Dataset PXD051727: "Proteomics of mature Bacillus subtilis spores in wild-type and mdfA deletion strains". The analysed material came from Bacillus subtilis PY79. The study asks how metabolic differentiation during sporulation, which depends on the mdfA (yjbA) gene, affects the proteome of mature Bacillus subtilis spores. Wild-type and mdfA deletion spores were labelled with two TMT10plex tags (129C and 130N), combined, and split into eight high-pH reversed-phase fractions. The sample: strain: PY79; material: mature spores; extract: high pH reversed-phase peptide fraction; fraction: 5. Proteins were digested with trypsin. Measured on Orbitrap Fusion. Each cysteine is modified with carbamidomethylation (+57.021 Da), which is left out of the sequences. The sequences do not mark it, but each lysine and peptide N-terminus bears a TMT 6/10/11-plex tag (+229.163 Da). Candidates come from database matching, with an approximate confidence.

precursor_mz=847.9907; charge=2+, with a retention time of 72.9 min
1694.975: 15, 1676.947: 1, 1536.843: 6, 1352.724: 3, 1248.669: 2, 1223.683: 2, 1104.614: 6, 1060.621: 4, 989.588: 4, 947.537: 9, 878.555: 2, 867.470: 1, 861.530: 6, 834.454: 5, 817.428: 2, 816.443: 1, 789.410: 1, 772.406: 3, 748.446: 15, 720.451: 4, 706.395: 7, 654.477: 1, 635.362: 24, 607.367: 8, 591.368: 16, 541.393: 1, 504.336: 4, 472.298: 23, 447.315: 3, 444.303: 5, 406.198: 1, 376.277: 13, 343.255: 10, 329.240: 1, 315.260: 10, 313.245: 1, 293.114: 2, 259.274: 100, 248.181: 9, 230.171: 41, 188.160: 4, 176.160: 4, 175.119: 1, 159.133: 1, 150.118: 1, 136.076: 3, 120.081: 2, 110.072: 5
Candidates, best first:
1. IEYILQDSGAK	firm, 99%
Precursor mass error: +0.7 ppm
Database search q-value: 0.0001
Observed mass: 1693.967 Da
What each peak is:
230.171	whole tag
635.362	b3
472.298	b2
591.368	y4
748.446	b4
1694.975	parent
376.277	y1
315.260	a1
343.255	b1
947.537	y7
607.367	a3
706.395	y5
1104.614	b7
861.530	b5
834.454	y6
444.303	a2
720.451	a4
504.336	y3
989.588	b6
1060.621	y8
447.315	y2
136.076	Imm-Y
1352.724	y10
1223.683	y9
1248.669	b9
817.428	y6-NH3
293.114	int(EY)
406.198	int(EYI)
816.443	y6-H2O